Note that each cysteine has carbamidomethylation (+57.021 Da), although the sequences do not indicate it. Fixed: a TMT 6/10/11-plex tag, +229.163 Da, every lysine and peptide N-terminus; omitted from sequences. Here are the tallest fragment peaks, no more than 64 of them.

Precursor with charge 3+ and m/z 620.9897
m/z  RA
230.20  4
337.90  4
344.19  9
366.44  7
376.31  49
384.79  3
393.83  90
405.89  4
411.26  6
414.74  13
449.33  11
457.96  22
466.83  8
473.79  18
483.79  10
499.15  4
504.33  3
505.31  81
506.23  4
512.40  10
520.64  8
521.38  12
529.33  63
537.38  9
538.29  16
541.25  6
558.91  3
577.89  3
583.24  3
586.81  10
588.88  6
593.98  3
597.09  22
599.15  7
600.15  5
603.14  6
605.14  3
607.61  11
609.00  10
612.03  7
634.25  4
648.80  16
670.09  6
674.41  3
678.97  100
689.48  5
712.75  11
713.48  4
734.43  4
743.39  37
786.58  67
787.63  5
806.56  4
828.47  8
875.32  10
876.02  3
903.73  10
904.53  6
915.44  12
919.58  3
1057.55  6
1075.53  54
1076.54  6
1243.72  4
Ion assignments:
| m/z | ion |
|---|---|
| 376.31 | y1 +K |
| 505.31 | y2 +E |
| 689.48 | y4 +AL |
| 786.58 | y5 +P |
| 393.83 | y5 2+ |
| 473.79 | y6 2+ +C |
| 344.19 | b1 +N |
| 512.40 | b3 +PA |
| 713.48 | b5 +SN |
| 828.47 | b6 +D |
| 414.74 | b6 2+ |
| 915.44 | b7 +S |
| 1075.53 | b8 +C |
| 538.29 | b8 2+ |
| 586.81 | b9 2+ +P |
| 1243.72 | b10 +A |
| 678.97 | b11 2+ +L |
| 743.39 | b12 2+ +E |
| 405.89 | b6-H2O 2+ |
| 449.33 | b7-H2O 2+ |
| 1057.55 | b8-H2O |
| 529.33 | b8-H2O 2+ |
| 577.89 | b9-H2O 2+ |
| 734.43 | b12-H2O 2+ |
| 506.23 | y2 13C |
| 787.63 | y5 13C |
| 1076.54 | b8 13C |
Leading candidate: NPASNDSCPALEK (secure, 99%)
Molecular formula: C72[13C]8H131N19[15N]2O27S | Theoretical neutral mass: 1859.9453 Da | Precursor error: +1.1 ppm | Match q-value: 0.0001 | From protein: Junctophilin-1 (JPH1, Q9HDC5) | Position in protein: 619-631 | Protein's organism: Homo sapiens | Neutral mass: 1859.947 Da | Residues the ladder does not order: P2-A3, S4-N5

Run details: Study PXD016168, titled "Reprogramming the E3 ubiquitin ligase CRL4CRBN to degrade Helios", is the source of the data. The sample analysed here came from Homo sapiens. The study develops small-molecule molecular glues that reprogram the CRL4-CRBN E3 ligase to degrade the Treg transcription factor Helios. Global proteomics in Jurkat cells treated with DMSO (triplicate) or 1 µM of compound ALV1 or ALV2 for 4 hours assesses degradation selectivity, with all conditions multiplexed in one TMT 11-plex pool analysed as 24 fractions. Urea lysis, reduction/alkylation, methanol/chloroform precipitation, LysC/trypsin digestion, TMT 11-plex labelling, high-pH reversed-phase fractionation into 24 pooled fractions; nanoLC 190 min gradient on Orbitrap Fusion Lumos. Recorded for this sample: run type: fraction series; strain: Jurkat; material: cells; health: T-cell acute lymphoblastic leukemia cell line; time: 4 hours; tmt channels: vehicle (DMSO) x3, ALV1 1 µM, ALV2 1 µM; fraction: 17. The digesting enzyme was trypsin. Spectra were recorded on Orbitrap Fusion Lumos using CID fragmentation. Expect fragment mass errors of up to 0.5 m/z.